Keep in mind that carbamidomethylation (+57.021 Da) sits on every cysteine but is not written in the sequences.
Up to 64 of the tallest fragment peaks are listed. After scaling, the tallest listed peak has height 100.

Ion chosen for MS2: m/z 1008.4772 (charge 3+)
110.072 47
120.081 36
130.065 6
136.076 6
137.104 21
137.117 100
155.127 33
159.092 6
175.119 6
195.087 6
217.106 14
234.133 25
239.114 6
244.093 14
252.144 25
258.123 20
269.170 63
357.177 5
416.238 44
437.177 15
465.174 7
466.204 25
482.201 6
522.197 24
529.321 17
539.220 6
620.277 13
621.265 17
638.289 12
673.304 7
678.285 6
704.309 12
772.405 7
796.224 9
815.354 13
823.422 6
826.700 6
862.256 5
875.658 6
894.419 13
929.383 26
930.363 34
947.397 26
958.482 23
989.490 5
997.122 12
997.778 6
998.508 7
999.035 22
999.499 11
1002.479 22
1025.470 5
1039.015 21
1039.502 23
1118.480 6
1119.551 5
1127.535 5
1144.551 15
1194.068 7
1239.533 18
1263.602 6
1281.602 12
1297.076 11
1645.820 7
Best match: QDTHGVGHDPAK[Label:13C(6)15N(2)]EFTNHWWNELFNK[Label:13C(6)15N(2)] - secure, 99%
Formula: C124[13C]12H187N35[15N]4O40
Theoretical neutral mass: 3022.4081 Da
Error: +0.5 ppm
Bond coverage: 11 of 24
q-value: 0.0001
From protein: G patch domain-containing protein 4 (GPATCH4, Q5T3I0)
Residues: 47-71
Taxon: Homo sapiens
Precursor neutral mass: 3022.410 Da
Order not shown by the fragments: Q1-D2, T3-H4, G7-D9, P10-W18, N20-E21
Matched peaks:
110.072 47 imm(H)
120.081 36 imm(F)
130.065 6 ?
136.076 6 ?
137.104 21 ?
137.117 100 y1-H2O
155.127 33 y1
159.092 6 imm(W)
175.119 6 ?
195.087 6 internal HG
217.106 14 ?
234.133 25 ?
239.114 6 internal TH
244.093 14 b2
252.144 25 y2-NH3
258.123 20 ?
269.170 63 y2
357.177 5 internal NEL
416.238 44 y3
437.177 15 ?
465.174 7 b4-NH3
466.204 25 ?
482.201 6 b4
522.197 24 b5-NH3
529.321 17 y4
539.220 6 b5
620.277 13 b6-H2O
621.265 17 b6-NH3
638.289 12 b6
673.304 7 ?
678.285 6 b7-NH3
704.309 12 ?
772.405 7 y6
796.224 9 ?
815.354 13 ?
823.422 6 ?
826.700 6 ?
862.256 5 ?
875.658 6 ?
894.419 13 ?
929.383 26 b9-H2O
930.363 34 b9-NH3
947.397 26 b9
958.482 23 y7
989.490 5 ?
997.122 12 ?
997.778 6 ?
998.508 7 ?
999.035 22 ?
999.499 11 ?
1002.479 22 precursor-H2O^3
1025.470 5 ?
1039.015 21 y16^2
1039.502 23 ?
1118.480 6 ?
1119.551 5 ?
1127.535 5 y8-NH3
1144.551 15 ?
1194.068 7 ?
1239.533 18 b21-NH3^2
1263.602 6 ?
1281.602 12 ?
1297.076 11 ?
1645.820 7 ?

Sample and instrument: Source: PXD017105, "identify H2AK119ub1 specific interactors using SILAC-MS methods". This one is from Homo sapiens. Proteolysis was carried out with trypsin. Setup: Q Exactive, HCD.